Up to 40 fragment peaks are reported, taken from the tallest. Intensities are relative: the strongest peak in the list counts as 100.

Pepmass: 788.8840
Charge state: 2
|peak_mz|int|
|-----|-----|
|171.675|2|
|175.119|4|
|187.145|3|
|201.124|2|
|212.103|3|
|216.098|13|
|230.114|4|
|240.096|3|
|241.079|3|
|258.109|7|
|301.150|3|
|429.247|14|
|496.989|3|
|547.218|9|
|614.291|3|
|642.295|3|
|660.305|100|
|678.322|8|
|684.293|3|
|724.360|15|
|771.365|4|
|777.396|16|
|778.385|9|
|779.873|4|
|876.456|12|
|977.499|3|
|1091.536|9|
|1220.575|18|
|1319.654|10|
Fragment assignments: 175.119 y1; 678.322 y5; 777.396 y6; 876.456 y7; 977.499 y8; 1091.536 y9; 1220.575 y10; 1319.654 y11; 258.109 b2; 660.305 y5-H2O; 240.096 b2-H2O; 241.079 b2-NH3; 684.293 b6-NH3; 230.114 a2; 779.873 precursor-H2O++; 201.124 internal TV; 216.098 internal NT
First choice: QEVENTVVSTWER (99%)
Modifications: none; Calculated monoisotopic mass: 1575.7529 Da; Mass error: +0.3 ppm; Explained intensity: 76%; From protein: Spherulin-2A-like (LOC113507534, A0A7E5X190); Location: 134-146; Taxon: Trichoplusia ni; Neutral mass: 1575.753 Da; Order taken from the database: Q1-E2, S9-E12

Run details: Species in the dataset: Spodoptera frugiperda and Trichoplusia ni. Recorded for this sample: strain: High Five; material: cells; extract: tryptic peptides, high pH reversed-phase prefractionated; method: MaxQuant Andromeda peak list, HCD FTMS. The protein sample was treated with trypsin for digestion. Processing: isotope clusters collapsed and converted to charge 1; other peaks left as measured.